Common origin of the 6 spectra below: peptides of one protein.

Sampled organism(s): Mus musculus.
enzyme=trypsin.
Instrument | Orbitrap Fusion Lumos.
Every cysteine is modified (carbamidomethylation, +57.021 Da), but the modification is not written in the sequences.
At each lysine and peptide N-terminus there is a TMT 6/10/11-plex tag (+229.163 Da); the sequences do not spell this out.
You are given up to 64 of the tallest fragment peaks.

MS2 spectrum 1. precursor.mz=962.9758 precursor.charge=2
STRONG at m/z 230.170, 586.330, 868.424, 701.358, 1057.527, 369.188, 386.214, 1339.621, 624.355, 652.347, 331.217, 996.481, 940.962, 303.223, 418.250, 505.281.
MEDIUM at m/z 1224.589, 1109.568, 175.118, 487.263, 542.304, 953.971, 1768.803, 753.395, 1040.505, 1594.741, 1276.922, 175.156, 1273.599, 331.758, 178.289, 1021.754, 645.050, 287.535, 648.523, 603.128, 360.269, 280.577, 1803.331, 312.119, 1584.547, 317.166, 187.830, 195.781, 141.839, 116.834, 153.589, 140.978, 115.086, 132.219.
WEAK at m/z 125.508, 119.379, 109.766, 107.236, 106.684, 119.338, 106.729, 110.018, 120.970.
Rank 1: TSSFTDQLDDVTPNR, probability 0.99
Fragment assignments: 175.12 is y1 | 230.17 is whole tag | 303.22 is a1 | 331.22 is b1 | 369.19 is y3-NH3 | 386.21 is y3 | 418.25 is b2 | 487.26 is y4 | 505.28 is b3 | 586.33 is y5 | 624.36 is a4 | 652.35 is b4 | 701.36 is y6 | 753.40 is b5 | 868.42 is b6 | 953.97 is precursor-H2O++ | 996.48 is b7 | 1040.51 is y9-NH3 | 1057.53 is y9 | 1109.57 is b8 | 1224.59 is b9 | 1273.60 is y11 | 1339.62 is b10 | 1594.74 is y14

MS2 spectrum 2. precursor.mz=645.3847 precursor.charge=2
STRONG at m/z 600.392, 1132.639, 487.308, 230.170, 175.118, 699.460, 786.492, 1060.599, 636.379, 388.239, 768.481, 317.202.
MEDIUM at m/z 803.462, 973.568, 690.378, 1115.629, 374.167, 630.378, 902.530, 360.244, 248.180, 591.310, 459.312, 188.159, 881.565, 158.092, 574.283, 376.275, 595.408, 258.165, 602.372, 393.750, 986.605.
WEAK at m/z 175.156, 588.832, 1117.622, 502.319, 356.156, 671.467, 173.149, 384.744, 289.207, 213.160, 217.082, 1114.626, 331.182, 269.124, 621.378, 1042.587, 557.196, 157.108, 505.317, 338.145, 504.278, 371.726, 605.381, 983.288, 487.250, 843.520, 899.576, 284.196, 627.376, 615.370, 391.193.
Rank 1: SAVIVSLSER, probability 0.99
Fragment assignments: 157.11 is y1-H2O | 158.09 is y1-NH3 | 175.12 is y1 | 213.16 is internal-VI | 217.08 is internal-SE | 230.17 is whole tag | 284.20 is internal-AVI | 289.21 is a1 | 317.20 is b1 | 360.24 is a2 | 374.17 is y3-NH3 | 388.24 is b2 | 391.19 is y3 | 459.31 is a3 | 487.25 is y4-NH3 | 487.31 is b3 | 504.28 is y4 | 574.28 is y5-NH3 | 591.31 is y5 | 600.39 is b4 | 636.38 is precursor-H2O++ | 671.47 is a5 | 690.38 is y6 | 699.46 is b5 | 768.48 is b6-H2O | 786.49 is b6 | 803.46 is y7 | 881.57 is b7-H2O | 899.58 is b7 | 902.53 is y8 | 973.57 is y9 | 986.61 is b8

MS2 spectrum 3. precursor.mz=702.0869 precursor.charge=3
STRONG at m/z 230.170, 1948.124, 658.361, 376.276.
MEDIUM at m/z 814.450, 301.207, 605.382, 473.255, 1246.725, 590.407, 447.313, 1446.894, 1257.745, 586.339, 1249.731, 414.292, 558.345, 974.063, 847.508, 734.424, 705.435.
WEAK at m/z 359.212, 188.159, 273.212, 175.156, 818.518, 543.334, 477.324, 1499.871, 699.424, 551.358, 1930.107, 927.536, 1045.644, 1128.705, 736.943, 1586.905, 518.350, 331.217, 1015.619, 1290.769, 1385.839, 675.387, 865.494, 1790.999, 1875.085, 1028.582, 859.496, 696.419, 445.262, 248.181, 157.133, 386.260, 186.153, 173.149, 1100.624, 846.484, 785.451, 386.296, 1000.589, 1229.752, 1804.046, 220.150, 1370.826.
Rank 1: ALEDKLELESAAK, probability 0.99
Fragment assignments: 230.17 is whole tag | 273.21 is a1 | 301.21 is b1 | 376.28 is y1 | 386.30 is a2 | 414.29 is b2 | 447.31 is y2 | 518.35 is y3 | 543.33 is b3 | 605.38 is y4 | 658.36 is b4 | 734.42 is y5 | 847.51 is y6 | 1015.62 is b5 | 1128.71 is b6 | 1229.75 is a7 | 1257.75 is b7 | 1370.83 is b8 | 1446.89 is y9 | 1499.87 is b9 | 1586.91 is b10 | 1804.05 is y12

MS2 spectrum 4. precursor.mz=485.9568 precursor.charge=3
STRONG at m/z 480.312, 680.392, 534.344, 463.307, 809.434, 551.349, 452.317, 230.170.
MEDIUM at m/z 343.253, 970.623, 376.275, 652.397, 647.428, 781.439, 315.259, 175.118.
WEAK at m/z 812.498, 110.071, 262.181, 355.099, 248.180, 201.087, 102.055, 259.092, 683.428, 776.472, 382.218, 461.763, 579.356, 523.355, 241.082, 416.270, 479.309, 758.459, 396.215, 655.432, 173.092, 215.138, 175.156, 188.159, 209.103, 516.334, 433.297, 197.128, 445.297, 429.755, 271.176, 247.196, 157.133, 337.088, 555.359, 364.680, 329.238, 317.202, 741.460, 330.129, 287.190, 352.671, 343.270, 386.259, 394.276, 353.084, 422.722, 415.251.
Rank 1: LHAEELASK, probability 0.99
Fragment assignments: 102.06 is imm E | 110.07 is imm H | 173.09 is internal-AE-CO | 201.09 is internal-AE | 209.10 is internal-HA | 230.17 is whole tag | 241.08 is internal-EE-H2O | 259.09 is internal-EE | 315.26 is a1 | 330.13 is internal-AEE | 343.25 is b1 | 376.28 is y1 | 396.22 is b5-H2O++ | 445.30 is y2-H2O | 452.32 is a2 | 461.76 is b6++ | 463.31 is y2 | 480.31 is b2 | 516.33 is y3-H2O | 523.36 is a3 | 534.34 is y3 | 551.35 is b3 | 647.43 is y4 | 652.40 is a4 | 680.39 is b4 | 758.46 is y5-H2O | 776.47 is y5 | 781.44 is a5 | 809.43 is b5

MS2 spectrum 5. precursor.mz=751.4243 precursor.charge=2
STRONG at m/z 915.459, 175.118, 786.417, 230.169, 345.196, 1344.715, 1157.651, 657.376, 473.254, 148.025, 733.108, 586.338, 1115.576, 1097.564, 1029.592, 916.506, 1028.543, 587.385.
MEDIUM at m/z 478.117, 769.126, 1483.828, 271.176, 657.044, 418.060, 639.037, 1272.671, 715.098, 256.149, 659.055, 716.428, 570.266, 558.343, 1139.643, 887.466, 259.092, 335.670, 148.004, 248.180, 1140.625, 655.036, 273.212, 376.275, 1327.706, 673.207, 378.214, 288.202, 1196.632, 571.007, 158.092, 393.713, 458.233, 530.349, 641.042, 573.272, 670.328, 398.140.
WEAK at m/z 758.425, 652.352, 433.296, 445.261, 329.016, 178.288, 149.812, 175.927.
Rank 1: DQLAEELSVLR, probability 0.99
Fragment assignments: 158.09 is y1-NH3 | 175.12 is y1 | 230.17 is whole tag | 259.09 is internal-EE | 271.18 is y2-NH3 | 288.20 is y2 | 345.20 is b1 | 445.26 is a2 | 473.25 is b2 | 558.34 is a3 | 586.34 is b3 | 587.39 is y5 | 657.38 is b4 | 716.43 is y6 | 758.43 is a5 | 786.42 is b5 | 887.47 is a6 | 915.46 is b6 | 916.51 is y8 | 1028.54 is b7 | 1029.59 is y9 | 1097.56 is b8-H2O | 1115.58 is b8 | 1139.64 is y10-H2O | 1140.63 is y10-NH3 | 1157.65 is y10 | 1196.63 is b9-H2O

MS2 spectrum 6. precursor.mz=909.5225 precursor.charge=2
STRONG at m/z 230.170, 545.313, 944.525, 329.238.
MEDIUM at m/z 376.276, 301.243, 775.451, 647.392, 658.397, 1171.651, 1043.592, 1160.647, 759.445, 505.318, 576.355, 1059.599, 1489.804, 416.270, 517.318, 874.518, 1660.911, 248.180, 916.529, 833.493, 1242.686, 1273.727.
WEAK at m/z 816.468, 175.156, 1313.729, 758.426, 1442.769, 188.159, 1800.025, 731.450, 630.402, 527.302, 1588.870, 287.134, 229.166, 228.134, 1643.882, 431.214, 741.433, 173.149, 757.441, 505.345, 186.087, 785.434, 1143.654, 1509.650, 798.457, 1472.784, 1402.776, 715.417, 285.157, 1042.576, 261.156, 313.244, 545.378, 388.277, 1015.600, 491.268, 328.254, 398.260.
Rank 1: VSELTGQVQAAEK, probability 0.99
Fragment assignments: 186.09 is internal-GQ | 228.13 is internal-QV | 230.17 is whole tag | 285.16 is internal-GQV | 287.13 is internal-TGQ | 301.24 is a1 | 329.24 is b1 | 376.28 is y1 | 388.28 is a2 | 398.26 is b2-H2O | 416.27 is b2 | 431.21 is internal-SELT | 505.32 is y2 | 517.32 is a3 | 527.30 is b3-H2O | 545.31 is b3 | 576.36 is y3 | 630.40 is a4 | 647.39 is y4 | 658.40 is b4 | 731.45 is a5 | 741.43 is b5-H2O | 757.44 is y5-H2O | 758.43 is y5-NH3 | 759.45 is b5 | 775.45 is y5 | 798.46 is b6-H2O | 816.47 is b6 | 874.52 is y6 | 916.53 is a7 | 944.53 is b7 | 1015.60 is a8 | 1042.58 is y8-NH3 | 1043.59 is b8 | 1059.60 is y8 | 1143.65 is a9 | 1160.65 is y9 | 1171.65 is b9 | 1242.69 is b10 | 1273.73 is y10 | 1313.73 is b11 | 1402.78 is y11 | 1442.77 is b12 | 1472.78 is y12-NH3 | 1489.80 is y12

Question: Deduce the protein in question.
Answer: Golgin subfamily A member 4 (Golga4, Q91VW5).